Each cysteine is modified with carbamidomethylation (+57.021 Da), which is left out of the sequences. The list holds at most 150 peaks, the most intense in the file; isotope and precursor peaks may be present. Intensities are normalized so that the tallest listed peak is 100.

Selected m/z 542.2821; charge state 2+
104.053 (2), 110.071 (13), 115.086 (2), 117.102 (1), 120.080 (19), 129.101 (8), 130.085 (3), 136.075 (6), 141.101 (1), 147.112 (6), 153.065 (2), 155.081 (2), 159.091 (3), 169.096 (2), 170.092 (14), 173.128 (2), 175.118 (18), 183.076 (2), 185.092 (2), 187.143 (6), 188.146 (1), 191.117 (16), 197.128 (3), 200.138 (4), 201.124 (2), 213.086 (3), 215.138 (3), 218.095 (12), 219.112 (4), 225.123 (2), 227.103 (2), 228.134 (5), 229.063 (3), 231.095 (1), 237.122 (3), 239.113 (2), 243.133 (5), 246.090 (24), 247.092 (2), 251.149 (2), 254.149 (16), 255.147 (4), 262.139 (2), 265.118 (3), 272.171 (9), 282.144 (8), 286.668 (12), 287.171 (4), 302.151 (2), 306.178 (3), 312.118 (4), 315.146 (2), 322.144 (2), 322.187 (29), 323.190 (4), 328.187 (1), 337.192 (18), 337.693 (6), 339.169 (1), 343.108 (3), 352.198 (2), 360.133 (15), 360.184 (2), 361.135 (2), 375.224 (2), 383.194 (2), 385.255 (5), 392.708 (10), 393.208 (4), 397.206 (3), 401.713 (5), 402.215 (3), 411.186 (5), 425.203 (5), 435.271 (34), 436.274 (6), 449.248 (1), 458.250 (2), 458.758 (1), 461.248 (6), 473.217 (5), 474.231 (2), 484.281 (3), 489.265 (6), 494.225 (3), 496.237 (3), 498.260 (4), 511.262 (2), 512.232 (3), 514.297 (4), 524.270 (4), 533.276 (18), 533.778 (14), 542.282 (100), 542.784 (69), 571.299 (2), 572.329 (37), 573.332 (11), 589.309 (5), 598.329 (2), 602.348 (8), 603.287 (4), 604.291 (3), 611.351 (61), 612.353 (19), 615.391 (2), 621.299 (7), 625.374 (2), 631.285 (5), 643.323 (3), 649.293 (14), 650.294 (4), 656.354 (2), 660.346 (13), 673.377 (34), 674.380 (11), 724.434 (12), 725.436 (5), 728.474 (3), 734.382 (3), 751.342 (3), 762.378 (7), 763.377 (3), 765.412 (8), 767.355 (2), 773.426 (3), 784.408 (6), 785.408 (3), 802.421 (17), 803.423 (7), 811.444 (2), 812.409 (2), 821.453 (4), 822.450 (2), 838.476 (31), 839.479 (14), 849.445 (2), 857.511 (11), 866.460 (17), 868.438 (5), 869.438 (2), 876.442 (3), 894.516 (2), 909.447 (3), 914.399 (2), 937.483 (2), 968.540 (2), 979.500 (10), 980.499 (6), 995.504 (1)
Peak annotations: 175.12 y1 | 322.19 y2 | 435.27 y3 | 572.33 y4 | 286.67 y4 2+ | 673.38 y5 | 337.19 y5 2+ | 802.42 y6 | 401.71 y6 2+ | 458.25 y7 2+ | 282.14 b3 | 411.19 b4 | 512.23 b5 | 649.29 b6 | 762.38 b7 | 909.45 b8 | 656.35 y5-NH3 | 328.19 y5-H2O 2+ | 784.41 y6-H2O | 392.71 y6-H2O 2+ | 449.25 y7-H2O 2+ | 265.12 b3-NH3 | 494.23 b5-H2O | 631.29 b6-H2O | 254.15 a3 | 383.19 a4 | 621.30 a6 | 734.38 a7 | 533.28 parent-H2O 2+ | 542.28 parent 2+ | 213.09 int. ET-H2O | 215.14 int. IE-CO | 225.12 int. IE-H2O | 231.10 int. ET | 239.11 int. TH | 243.13 int. IE | 251.15 int. HL | 352.20 int. THL | 110.07 immonium H | 120.08 immonium F | 287.17 y4 2+ M+1 | 323.19 y2 M+1 | 337.69 y5 2+ M+1 | 393.21 y6-H2O 2+ M+1 | 402.22 y6 2+ M+1 | 436.27 y3 M+1 | 533.78 parent-H2O 2+ M+1 | 542.78 parent 2+ M+1 | 573.33 y4 M+1 | 650.29 b6 M+1 | 674.38 y5 M+1 | 763.38 b7 M+1 | 785.41 y6-H2O M+1 | 803.42 y6 M+1
Sequences that fit: {"Q[-17.0265]GIETHLFR": 0.70}

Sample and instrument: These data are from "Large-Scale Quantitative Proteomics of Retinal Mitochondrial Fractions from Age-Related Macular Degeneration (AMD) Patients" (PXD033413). The origin of the sample is Homo sapiens. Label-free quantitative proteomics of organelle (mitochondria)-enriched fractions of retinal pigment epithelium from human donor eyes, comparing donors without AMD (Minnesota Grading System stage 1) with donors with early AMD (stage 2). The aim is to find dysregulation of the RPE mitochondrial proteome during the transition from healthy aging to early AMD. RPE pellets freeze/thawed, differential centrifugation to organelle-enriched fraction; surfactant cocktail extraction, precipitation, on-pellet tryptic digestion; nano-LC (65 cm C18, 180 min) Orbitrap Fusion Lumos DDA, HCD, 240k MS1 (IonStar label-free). Enzymatic digestion was performed using trypsin. The mass spectrometer was Orbitrap Fusion Lumos.